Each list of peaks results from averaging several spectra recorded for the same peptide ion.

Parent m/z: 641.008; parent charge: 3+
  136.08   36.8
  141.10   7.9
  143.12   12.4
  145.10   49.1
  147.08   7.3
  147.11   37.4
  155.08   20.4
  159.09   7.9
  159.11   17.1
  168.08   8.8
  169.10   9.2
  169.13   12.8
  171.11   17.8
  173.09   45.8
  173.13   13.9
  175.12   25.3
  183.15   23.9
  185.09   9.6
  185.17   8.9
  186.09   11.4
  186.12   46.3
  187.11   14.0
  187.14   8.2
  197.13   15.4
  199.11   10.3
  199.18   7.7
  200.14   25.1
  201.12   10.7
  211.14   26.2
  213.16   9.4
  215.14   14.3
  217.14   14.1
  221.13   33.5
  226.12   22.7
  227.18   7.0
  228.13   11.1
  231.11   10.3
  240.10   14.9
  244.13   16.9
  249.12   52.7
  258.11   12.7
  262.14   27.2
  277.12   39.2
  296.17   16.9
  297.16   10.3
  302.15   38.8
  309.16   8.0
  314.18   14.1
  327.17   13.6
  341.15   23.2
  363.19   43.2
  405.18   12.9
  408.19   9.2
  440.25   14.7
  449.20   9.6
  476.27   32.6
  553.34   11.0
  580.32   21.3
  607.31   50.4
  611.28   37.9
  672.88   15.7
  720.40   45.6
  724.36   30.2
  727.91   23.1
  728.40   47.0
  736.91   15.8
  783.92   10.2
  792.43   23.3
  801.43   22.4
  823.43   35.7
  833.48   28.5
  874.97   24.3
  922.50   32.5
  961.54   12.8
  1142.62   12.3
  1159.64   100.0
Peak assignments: 145.10 a2+, 147.11 y1+, 155.08 b2-H2O+, 171.11 int. PT-CO, 173.09 b2+, 186.09 int. QG, 186.12 int. GK, 187.14 int. LT-CO, 197.13 int. LT-H2O, 199.11 int. PT, 199.18 int. LL-CO, 215.14 int. LT, 221.13 int. TF-CO, 227.18 int. LL, 231.11 int. TF-H2O, 240.10 int. EQ-H2O, 244.13 y2-H2O+, 249.12 int. TF, 258.11 int. EQ, 262.14 y2+, 277.12 int. FE, 302.15 b3-H2O+, 309.16 int. PTQ-H2O, 314.18 int. QGK, 327.17 int. PTQ, 363.19 y3+, 405.18 int. FEQ, 440.25 int. PTQL, 449.20 b4+, 476.27 y4+, 553.34 int. PTQLL, 580.32 y10++, 607.31 y5+, 672.88 y12++, 720.40 y6+, 727.91 y13-H2O++, 728.40 y13-NH3++, 736.91 y13++, 792.43 y14-H2O++, 801.43 y14++, 833.48 y7+, 874.97 y15++, 961.54 y8+, 1142.62 y10-NH3+, 1159.64 y10+
Candidate peptides: {"ATFEQGKPTQLLMLTDK": "confident"}
Modified residues: none; Formula: C85H141N21O27S; Share of listed intensity explained: 68%; Bond coverage: 13 of 16; Residues whose order the peaks leave open: A1-T2, G6-K7, P8-T9

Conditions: Sample origin: Escherichia coli. How were the ions fragmented? By HCD.